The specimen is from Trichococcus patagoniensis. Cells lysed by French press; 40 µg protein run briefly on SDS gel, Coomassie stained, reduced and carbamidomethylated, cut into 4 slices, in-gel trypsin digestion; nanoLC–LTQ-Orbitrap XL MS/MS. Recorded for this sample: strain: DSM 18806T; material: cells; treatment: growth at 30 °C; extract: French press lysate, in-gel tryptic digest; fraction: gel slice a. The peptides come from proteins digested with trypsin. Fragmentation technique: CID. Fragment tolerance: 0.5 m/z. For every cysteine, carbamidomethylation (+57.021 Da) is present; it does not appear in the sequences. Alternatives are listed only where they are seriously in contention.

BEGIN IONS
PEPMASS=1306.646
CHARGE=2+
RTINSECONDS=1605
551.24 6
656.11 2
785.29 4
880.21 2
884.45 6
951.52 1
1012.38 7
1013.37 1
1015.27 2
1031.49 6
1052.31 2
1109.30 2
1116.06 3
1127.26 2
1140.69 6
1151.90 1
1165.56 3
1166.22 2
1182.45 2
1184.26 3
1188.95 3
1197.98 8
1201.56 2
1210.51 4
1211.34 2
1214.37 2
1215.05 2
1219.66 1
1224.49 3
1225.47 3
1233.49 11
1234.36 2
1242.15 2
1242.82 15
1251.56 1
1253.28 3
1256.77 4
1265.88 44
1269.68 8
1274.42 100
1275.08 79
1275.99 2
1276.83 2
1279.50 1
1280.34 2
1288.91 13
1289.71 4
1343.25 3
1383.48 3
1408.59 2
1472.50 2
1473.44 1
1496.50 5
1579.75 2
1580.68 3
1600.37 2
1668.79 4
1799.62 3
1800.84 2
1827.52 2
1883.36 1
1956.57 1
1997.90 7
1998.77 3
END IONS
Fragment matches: 551.24 is y(5), 1015.27 is y(9), 1472.50 is y(13), 785.29 is b(7), 884.45 is b(8) +V, 1012.38 is b(9) +Q, 1140.69 is b(10) +K, 1269.68 is b(11) +E, 1383.48 is b(12) +N, 1496.50 is b(13) +L, 1668.79 is b(15) +TA, 1799.62 is b(16) +M, 1233.49 is b(22)^2+, 1251.56 is b(11)-18, 1579.75 is b(14)-18, 1580.68 is b(14)-17, 1013.37 is b(9) 13C, 1473.44 is y(13) 13C
Sequences that fit:
1. ALGREEEVQKENLTAMM[Oxidation]DGYIAK (prob. 0.70)
2. ALGREEEVQKENLTAM[Oxidation]MDGYIAK (prob. 0.25)
The site of the modification is ambiguous.
Organism: Trichococcus patagoniensis